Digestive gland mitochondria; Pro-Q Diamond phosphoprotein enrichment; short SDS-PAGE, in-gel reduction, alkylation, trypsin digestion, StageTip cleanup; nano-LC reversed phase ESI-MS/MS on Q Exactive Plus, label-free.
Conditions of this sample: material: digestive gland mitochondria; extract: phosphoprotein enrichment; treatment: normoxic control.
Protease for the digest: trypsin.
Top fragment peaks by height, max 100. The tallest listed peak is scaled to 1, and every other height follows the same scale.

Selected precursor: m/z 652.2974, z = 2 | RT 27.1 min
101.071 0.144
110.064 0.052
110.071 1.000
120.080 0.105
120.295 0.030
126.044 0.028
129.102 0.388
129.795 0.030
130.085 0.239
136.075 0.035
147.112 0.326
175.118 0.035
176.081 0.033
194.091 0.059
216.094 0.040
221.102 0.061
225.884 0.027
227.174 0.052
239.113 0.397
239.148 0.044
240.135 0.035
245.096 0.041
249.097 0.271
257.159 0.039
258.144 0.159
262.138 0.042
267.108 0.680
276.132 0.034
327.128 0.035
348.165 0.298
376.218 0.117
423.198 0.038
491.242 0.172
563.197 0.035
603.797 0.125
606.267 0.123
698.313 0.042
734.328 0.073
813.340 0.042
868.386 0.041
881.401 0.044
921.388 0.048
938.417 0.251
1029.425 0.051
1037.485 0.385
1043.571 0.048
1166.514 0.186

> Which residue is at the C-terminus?
K, that is, lysine.

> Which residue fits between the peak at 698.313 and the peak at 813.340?
Subtraction gives 115.027, which matches the residue mass of aspartate (D) (115.027).

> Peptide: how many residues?
Residue count: 11.

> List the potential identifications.
HEVGFQDDTQK
Conf.: almost certain

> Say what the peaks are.
147.11 (y1), 376.22 (y3), 491.24 (y4), 606.27 (y5), 734.33 (y6), 881.40 (y7), 938.42 (y8), 1037.49 (y9), 1166.51 (y10), 267.11 (b2), 423.20 (b4), 698.31 (b6), 813.34 (b7), 1029.43 (b9), 129.10 (y1-H2O), 130.09 (y1-NH3), 257.16 (y2-H2O), 258.14 (y2-NH3), 921.39 (y8-NH3), 249.10 (b2-H2O), 348.17 (b3-H2O), 239.11 (a2), 276.13 (internal-FQ), 101.07 (Imm-Q), 110.07 (Imm-H), 120.08 (Imm-F)

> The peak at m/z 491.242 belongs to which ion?
For m/z 491.242, the assignment is y4: the last 4 residues (DTQK), charge 1+.

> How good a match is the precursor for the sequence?
Error in ppm: -2.9 (calculated m/z 652.2993).

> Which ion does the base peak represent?
m/z 110.071 is identified as Imm-H, representing the immonium ion of histidine.